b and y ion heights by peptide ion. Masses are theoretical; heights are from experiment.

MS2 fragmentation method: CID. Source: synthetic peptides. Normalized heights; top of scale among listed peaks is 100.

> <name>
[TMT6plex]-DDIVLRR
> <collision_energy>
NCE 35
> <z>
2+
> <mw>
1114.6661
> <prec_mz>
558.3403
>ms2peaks
[175.119] 41 (y1)
[272.190] 3 (y4^2+)
[328.732] 3 (y5^2+)
[331.220] 1 (y2)
[345.197] 100 (b1)
[386.245] 18 (y6^2+)
[444.304] 5 (y3)
[460.224] 48 (b2)
[471.285] 30 (b6^2+)
[543.373] 18 (y4)
[573.308] 4 (b3)
[656.457] 38 (y5)
[672.377] 7 (b4)
[771.484] 66 (y6)
[785.461] 5 (b5)
[941.562] 85 (b6)

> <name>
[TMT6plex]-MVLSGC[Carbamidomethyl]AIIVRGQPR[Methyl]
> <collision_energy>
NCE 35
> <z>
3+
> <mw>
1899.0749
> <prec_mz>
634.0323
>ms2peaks
[189.135] 4 (y1)
[286.187] 7 (y2)
[314.188] 2 (y5^2+)
[361.211] 19 (b1)
[363.722] 3 (y6^2+)
[414.246] 6 (y3)
[420.264] 5 (y7^2+)
[460.279] 27 (b2)
[471.267] 35 (y4)
[476.806] 4 (y8^2+)
[512.325] 9 (y9^2+)
[573.363] 33 (b3)
[592.340] 8 (y10^2+)
[620.851] 24 (y11^2+)
[627.369] 17 (y5)
[660.395] 15 (b4)
[664.367] 17 (y12^2+)
[715.415] 21 (b11^2+)
[717.417] 13 (b5)
[720.909] 58 (y13^2+)
[726.437] 7 (y6)
[743.925] 9 (b12^2+)
[770.443] 100 (y14^2+)
[807.955] 59 (b13^2+)
[839.521] 5 (y7)
[856.481] 19 (b14^2+)
[877.447] 13 (b6)
[948.484] 40 (b7)
[952.605] 2 (y8)
[1023.642] 2 (y9)
[1061.568] 19 (b8)
[1174.653] 4 (b9)
[1273.721] 1 (b10)

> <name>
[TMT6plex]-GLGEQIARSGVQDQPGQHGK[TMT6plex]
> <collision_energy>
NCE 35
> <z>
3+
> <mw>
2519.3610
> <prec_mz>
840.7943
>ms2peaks
[287.192] 1 (b1)
[376.276] 2 (y1)
[400.276] 1 (b2)
[426.748] 3 (y6^2+)
[433.297] 8 (y2)
[457.297] 1 (b3)
[527.814] 2 (b8^2+)
[570.356] 7 (y3)
[571.330] 2 (b9^2+)
[586.340] 3 (b4)
[649.375] 2 (b11^2+)
[661.854] 2 (y10^2+)
[698.415] 1 (y4)
[713.404] 5 (b12^2+)
[714.398] 5 (b5)
[755.436] 5 (y5)
[770.918] 100 (b13^2+)
[811.932] 1 (y13^2+)
[827.482] 3 (b6)
[852.489] 9 (y6)
[883.473] 1 (b15^2+)
[898.520] 2 (b7)
[903.992] 1 (y15^2+)
[911.984] 2 (b16^2+)
[968.022] 3 (y16^2+)
[976.013] 8 (b17^2+)
[980.547] 5 (y7)
[1044.543] 5 (b18^2+)
[1061.054] 3 (y18^2+)
[1073.054] 3 (b19^2+)
[1095.574] 1 (y8)
[1117.596] 1 (y19^2+)
[1141.653] 2 (b9)
[1540.828] 7 (b13)
[1668.887] 2 (b14)

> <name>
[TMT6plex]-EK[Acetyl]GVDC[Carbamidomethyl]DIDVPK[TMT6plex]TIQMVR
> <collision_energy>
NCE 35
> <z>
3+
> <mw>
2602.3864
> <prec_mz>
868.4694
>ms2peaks
[343.208] 2 (b4^2+)
[359.213] 4 (b1)
[400.721] 4 (b5^2+)
[529.318] 6 (b2)
[533.286] 2 (y4)
[538.250] 1 (b7^2+)
[552.842] 2 (y7^2+)
[586.340] 5 (b3)
[601.368] 22 (y8^2+)
[646.370] 3 (y5)
[650.902] 100 (y9^2+)
[652.306] 16 (b9^2+)
[685.408] 8 (b4)
[701.840] 3 (b10^2+)
[708.416] 5 (y10^2+)
[747.418] 4 (y6)
[750.366] 3 (b11^2+)
[764.958] 26 (y11^2+)
[800.435] 23 (b5)
[822.471] 3 (y12^2+)
[902.487] 20 (y13^2+)
[928.995] 5 (b12^2+)
[960.000] 3 (y14^2+)
[960.466] 5 (b6)
[979.519] 2 (b13^2+)
[1009.534] 2 (y15^2+)
[1036.061] 3 (b14^2+)
[1038.045] 4 (y16^2+)
[1075.493] 26 (b7)
[1100.090] 4 (b15^2+)
[1104.676] 3 (y7)
[1123.098] 5 (y17^2+)
[1165.610] 4 (b16^2+)
[1188.577] 6 (b8)
[1201.729] 14 (y8)
[1215.145] 14 (b17^2+)
[1300.797] 3 (y9)
[1303.604] 29 (b9)
[1402.672] 4 (b10)
[1415.824] 2 (y10)

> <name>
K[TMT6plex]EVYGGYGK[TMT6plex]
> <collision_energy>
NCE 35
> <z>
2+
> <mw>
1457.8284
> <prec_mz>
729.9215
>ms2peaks
[355.705] 1 (y5^2+)
[375.223] 2 (b4^2+)
[376.276] 45 (y1)
[432.245] 2 (b6^2+)
[433.297] 62 (y2)
[437.237] 2 (y6^2+)
[486.771] 5 (y7^2+)
[487.308] 100 (b2)
[542.287] 11 (b8^2+)
[551.293] 6 (y8^2+)
[586.376] 59 (b3)
[596.361] 29 (y3)
[653.382] 69 (y4)
[710.403] 90 (y5)
[749.440] 42 (b4)
[806.461] 21 (b5)
[863.482] 17 (b6)
[873.467] 98 (y6)
[972.535] 94 (y7)
[1026.546] 37 (b7)
[1083.567] 22 (b8)
[1101.578] 25 (y8)

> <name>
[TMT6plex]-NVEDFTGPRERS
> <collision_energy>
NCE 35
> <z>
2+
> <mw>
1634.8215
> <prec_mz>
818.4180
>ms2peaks
[262.151] 2 (y2)
[344.213] 3 (b1)
[391.194] 2 (y3)
[443.282] 4 (b2)
[475.246] 2 (y8^2+)
[572.324] 13 (b3)
[623.325] 2 (b9^2+)
[644.347] 2 (y5)
[646.815] 2 (y11^2+)
[687.351] 78 (b4)
[701.369] 2 (y6)
[765.897] 100 (b11^2+)
[802.417] 8 (y7)
[834.419] 2 (b5)
[935.467] 3 (b6)
[949.485] 39 (y8)
[992.489] 2 (b7)
[1064.512] 8 (y9)
[1245.642] 2 (b9)
[1374.685] 4 (b10)

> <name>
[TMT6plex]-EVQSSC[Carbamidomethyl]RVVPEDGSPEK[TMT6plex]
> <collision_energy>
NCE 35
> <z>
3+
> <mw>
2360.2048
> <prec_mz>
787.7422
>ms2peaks
[359.213] 7 (b1)
[376.276] 10 (y1)
[431.229] 1 (y6^2+)
[458.281] 3 (b2)
[505.318] 1 (y2)
[538.771] 10 (b7^2+)
[544.277] 3 (y8^2+)
[586.340] 4 (b3)
[588.306] 7 (b8^2+)
[602.371] 15 (y3)
[637.840] 18 (b9^2+)
[673.372] 3 (b4)
[689.403] 3 (y4)
[746.425] 53 (y5)
[750.888] 14 (b11^2+)
[760.404] 9 (b5)
[808.401] 100 (b12^2+)
[836.912] 2 (b13^2+)
[844.927] 2 (y13^2+)
[861.452] 8 (y6)
[880.428] 8 (b14^2+)
[888.443] 5 (y14^2+)
[920.435] 2 (b6)
[928.954] 1 (b15^2+)
[952.473] 4 (y15^2+)
[993.475] 10 (b16^2+)
[1002.007] 15 (y16^2+)
[1087.547] 15 (y8)
[1186.615] 2 (y9)
[1274.672] 5 (b9)
[1285.684] 1 (y10)

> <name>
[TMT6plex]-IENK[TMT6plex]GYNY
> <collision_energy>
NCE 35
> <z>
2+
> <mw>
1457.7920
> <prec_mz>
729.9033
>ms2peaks
[343.254] 9 (b1)
[472.297] 28 (b2)
[500.813] 10 (b5^2+)
[582.345] 31 (b6^2+)
[586.340] 5 (b3)
[639.366] 100 (b7^2+)
[873.467] 7 (y5)
[943.598] 2 (b4)
[987.510] 22 (y6)
[1000.619] 1 (b5)
[1116.552] 21 (y7)
[1163.682] 2 (b6)

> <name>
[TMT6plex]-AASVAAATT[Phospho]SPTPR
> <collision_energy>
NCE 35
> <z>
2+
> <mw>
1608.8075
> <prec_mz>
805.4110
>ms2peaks
[272.172] 5 (y2)
[301.207] 6 (b1)
[372.244] 5 (b2)
[373.219] 4 (y3)
[455.705] 2 (y8^2+)
[459.276] 8 (b3)
[470.272] 20 (y4)
[557.304] 100 (y5)
[558.345] 34 (b4)
[576.276] 2 (y11^2+)
[629.382] 16 (b5)
[655.311] 3 (y13^2+)
[700.419] 18 (b6)
[738.318] 7 (y6)
[771.456] 23 (b7)
[839.366] 3 (y7)
[872.504] 14 (b8)
[910.403] 10 (y8)
[981.440] 8 (y9)
[1052.477] 10 (y10)
[1053.518] 6 (b9)
[1140.550] 5 (b10)
[1151.546] 1 (y11)
[1237.603] 1 (b11)
[1238.578] 4 (y12)
[1309.615] 3 (y13)
[1338.650] 3 (b12)
[1435.703] 3 (b13)